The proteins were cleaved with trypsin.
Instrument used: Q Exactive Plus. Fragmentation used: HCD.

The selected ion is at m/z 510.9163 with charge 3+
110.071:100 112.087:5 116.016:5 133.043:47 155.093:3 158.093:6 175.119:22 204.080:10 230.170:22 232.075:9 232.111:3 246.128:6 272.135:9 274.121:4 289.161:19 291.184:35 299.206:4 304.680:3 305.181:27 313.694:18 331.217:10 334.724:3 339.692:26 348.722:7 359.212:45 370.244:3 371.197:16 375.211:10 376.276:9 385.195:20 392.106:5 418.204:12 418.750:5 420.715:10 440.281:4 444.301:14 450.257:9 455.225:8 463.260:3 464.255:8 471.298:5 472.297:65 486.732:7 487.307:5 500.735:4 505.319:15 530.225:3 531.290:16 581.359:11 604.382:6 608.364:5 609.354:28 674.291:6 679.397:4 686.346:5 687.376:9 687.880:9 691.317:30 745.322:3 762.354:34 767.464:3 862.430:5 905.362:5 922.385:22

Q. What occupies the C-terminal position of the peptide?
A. The residue is arginine (R).

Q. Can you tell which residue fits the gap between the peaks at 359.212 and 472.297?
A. That is a gap of 113.085, so it matches leucine or isoleucine (L/I) (residue mass 113.084).

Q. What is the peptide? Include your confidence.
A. (tmt)-ELHC(cam)AC(cam)LENR 99%

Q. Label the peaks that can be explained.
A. 110.07 [immonium H] | 472.30 [b2] | 133.04 [immonium C(cam)] | 359.21 [b1] | 762.35 [y6] | 691.32 [y5] | 609.35 [b3] | 305.18 [b3^2] | 922.39 [y7] | 230.17 [cleaved tag] | 175.12 [y1] | 385.20 [b4^2] | 289.16 [y2] | 531.29 [y4] | 444.30 [a2] | 418.20 [y3] | 581.36 [a3] | 331.22 [a1] | 420.72 [b5^2] | 204.08 [int C(cam)A-CO] | 272.14 [y2-NH3] | 232.08 [int C(cam)A] | 246.13 [int C(cam)L-CO] | 158.09 [y1-NH3] | 674.29 [y5-NH3] | 112.09 [immonium R-NH3] | 392.11 [int C(cam)AC(cam)] | 905.36 [y7-NH3] | 274.12 [int C(cam)L] | 530.23 [y8^2] | 745.32 [y6-NH3]

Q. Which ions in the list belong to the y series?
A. y1, y2, y3, y4, y5, y6, y7 and y8.

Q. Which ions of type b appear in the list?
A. b1, b2, b3, b4 and b5.

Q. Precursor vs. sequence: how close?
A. Theoretical m/z 510.9167; mass error -0.7 ppm.

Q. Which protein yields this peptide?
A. Origin recognition complex subunit 3 (ORC3, A0A8V0XEB0), residues 438 to 447 (other genes whose proteins hold it: 1).